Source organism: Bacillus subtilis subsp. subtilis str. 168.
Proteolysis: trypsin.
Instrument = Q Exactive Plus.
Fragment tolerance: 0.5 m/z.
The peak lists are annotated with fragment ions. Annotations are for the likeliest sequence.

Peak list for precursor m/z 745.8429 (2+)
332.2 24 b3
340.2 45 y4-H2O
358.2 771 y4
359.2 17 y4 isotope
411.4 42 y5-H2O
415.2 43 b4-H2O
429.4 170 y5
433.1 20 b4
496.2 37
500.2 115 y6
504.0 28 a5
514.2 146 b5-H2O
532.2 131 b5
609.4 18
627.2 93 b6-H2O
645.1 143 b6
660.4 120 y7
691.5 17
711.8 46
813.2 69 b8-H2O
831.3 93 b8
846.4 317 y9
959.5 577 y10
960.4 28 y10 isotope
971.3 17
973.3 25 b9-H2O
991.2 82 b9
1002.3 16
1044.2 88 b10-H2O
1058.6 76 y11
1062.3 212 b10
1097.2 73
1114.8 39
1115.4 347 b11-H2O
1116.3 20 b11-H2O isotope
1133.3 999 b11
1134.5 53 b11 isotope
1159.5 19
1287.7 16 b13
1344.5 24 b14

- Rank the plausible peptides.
  - SDETVLDAC[+57.0215]AAPGGK (prob. 99%)

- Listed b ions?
  b3, b4, b5, b6, b8, b9, b10, b11, b13 and b14.

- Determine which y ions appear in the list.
  y4, y5, y6, y7, y9, y10 and y11.